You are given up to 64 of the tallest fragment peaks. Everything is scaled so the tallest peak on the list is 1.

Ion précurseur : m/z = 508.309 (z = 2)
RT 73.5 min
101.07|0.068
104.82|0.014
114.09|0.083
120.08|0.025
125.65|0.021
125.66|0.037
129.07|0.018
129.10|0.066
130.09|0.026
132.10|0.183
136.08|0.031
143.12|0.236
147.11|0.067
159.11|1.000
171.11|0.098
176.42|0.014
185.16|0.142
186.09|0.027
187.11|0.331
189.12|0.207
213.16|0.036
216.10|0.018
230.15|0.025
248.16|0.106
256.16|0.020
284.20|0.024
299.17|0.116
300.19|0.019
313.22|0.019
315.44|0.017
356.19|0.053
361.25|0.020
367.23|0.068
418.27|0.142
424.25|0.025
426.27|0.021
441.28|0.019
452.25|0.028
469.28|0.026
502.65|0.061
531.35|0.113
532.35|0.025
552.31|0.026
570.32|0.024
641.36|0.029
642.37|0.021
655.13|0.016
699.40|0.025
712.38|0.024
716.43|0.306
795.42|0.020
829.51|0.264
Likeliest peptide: SVLGQLGITK (high, 99%)
Cleavages seen: 7 of 9; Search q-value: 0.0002; Species: Homo sapiens; Precursor neutral mass: 1014.603 Da; Order not shown by the fragments: S1-V2, G4-Q5
Marked peaks:
  101.07 imm Q
  129.10 y1-H2O
  130.09 y1-NH3
  143.12 internal LG-CO
  147.11 y1
  159.11 a2
  171.11 internal LG
  185.16 internal VL-CO
  186.09 internal GQ
  187.11 b2
  213.16 internal VL
  230.15 y2-H2O
  248.16 y2
  284.20 internal LGI
  299.17 internal LGQ
  300.19 b3
  356.19 internal GQLG
  361.25 y3
  418.27 y4
  531.35 y5
  642.37 y6-NH3
  699.40 y7-NH3
  716.43 y7
  829.51 y8

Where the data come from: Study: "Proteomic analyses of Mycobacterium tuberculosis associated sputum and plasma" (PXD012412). Species listed for the study: Mycobacterium tuberculosis and Homo sapiens. Sample details: extract: FASP tryptic digest. The proteins had been digested by trypsin. Acquisition: HCD on Q Exactive.